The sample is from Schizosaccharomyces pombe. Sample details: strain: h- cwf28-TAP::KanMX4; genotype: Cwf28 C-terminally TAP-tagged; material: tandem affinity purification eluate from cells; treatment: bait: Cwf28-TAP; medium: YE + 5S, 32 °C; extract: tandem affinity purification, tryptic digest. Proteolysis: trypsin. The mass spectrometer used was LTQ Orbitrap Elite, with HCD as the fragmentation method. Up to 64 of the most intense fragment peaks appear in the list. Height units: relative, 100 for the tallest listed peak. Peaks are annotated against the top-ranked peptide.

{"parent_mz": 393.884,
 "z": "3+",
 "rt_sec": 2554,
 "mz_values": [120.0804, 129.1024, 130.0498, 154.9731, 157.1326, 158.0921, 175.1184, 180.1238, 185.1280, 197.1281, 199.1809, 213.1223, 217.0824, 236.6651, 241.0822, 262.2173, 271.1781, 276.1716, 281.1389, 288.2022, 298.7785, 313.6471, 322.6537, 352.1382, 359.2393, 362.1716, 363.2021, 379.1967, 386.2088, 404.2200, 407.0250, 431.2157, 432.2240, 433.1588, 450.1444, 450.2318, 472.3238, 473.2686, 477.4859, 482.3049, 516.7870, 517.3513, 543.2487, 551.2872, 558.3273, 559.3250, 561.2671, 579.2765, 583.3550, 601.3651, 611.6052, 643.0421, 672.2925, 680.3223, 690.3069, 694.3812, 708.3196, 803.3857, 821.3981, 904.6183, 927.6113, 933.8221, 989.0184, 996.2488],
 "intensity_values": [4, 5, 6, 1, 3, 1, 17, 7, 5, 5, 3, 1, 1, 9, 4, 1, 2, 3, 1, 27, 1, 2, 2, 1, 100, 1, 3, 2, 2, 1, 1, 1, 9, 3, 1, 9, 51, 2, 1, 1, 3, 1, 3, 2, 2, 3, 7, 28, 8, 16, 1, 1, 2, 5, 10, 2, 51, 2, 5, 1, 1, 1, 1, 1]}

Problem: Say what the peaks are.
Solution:
| m/z | ion |
|---|---|
| 175.1184 | y(1) |
| 288.2022 | y(2) |
| 359.2393 | y(3) |
| 180.1238 | y(3)++ |
| 472.3238 | y(4) |
| 236.6651 | y(4)++ |
| 601.3651 | y(5) |
| 276.1716 | b(2) |
| 363.2021 | b(3) |
| 450.2318 | b(4) |
| 579.2765 | b(5) |
| 708.3196 | b(6) |
| 821.3981 | b(7) |
| 158.0921 | y(1)-NH3 |
| 271.1781 | y(2)-NH3 |
| 583.3550 | y(5)-H2O |
| 432.2240 | b(4)-H2O |
| 561.2671 | b(5)-H2O |
| 281.1389 | b(5)-H2O++ |
| 690.3069 | b(6)-H2O |
| 803.3857 | b(7)-H2O |
| 680.3223 | a(6) |
| 157.1326 | internal LA-CO |
| 185.1280 | internal LA |
| 217.0824 | internal SE |
| 433.1588 | internal SSEE |
| 120.0804 | imm F |

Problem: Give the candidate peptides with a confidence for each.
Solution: KFSSEELALR
Certainty: very high

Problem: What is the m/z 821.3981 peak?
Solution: m/z 821.3981 is assigned as b(7), that is, the first 7 residues (KFSSEEL), charge 1+.

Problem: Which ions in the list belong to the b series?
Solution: b2, b3, b4, b5, b6 and b7.

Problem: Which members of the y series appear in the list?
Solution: y1, y2, y3, y4 and y5.